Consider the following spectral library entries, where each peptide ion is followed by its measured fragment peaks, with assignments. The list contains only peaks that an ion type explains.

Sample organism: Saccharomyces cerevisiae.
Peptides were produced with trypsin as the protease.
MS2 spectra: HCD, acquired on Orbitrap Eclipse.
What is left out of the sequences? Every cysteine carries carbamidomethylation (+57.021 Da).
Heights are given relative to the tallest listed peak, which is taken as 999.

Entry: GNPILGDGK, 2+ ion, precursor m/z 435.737
155.045 (171) b2-NH3
171.112 (41) int(LG)
172.071 (170) b2
183.149 (547) int(PI-CO)
186.123 (73) y2-H2O
187.107 (24) y2-NH3
204.134 (440) y2
211.143 (253) int(PI)
252.098 (65) b3-NH3
269.124 (49) b3
286.140 (33) int(LGD)
319.161 (85) y3
324.227 (49) int(PIL)
343.160 (28) int(LGDG)
350.205 (588) y7++
354.213 (24) a4
358.171 (39) y4-H2O
365.182 (67) b4-NH3
376.181 (398) y4
382.206 (22) b4
471.256 (69) y5-H2O
489.265 (999) y5
496.276 (199) int(PILGD)
602.349 (387) y6
681.388 (54) y7-H2O
699.400 (682) y7
Reliability: confident, 99%

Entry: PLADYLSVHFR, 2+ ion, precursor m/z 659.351
159.113 (38) int(SV-CO)
175.118 (93) y1
183.148 (505) a2
187.106 (43) int(SV)
201.122 (239) int(LS)
211.143 (314) b2
282.181 (182) b3
322.186 (72) y2
397.207 (238) b4
459.249 (145) y3
532.276 (77) a5
554.281 (99) y9++
558.310 (81) y4
560.272 (96) b5
610.824 (70) y10++
645.346 (450) y5
650.344 (56) prec-H2O++
758.429 (317) y6
921.493 (378) y7
1036.518 (446) y8
1090.539 (84) y9-NH3
1107.555 (999) y9
1220.640 (269) y10
Reliability: confident, 99%

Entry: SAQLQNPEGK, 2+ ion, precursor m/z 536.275
159.075 (280) b2
204.133 (227) y2
287.133 (446) b3
333.176 (764) y3
400.218 (176) b4
430.227 (828) y4
448.233 (723) y8-H2O++
527.250 (153) y5-NH3
544.271 (624) y5
654.319 (165) y6-H2O
655.304 (315) y6-NH3
672.330 (662) y6
785.413 (999) y7
896.446 (283) y8-NH3
913.467 (184) y8
Reliability: confident, 99%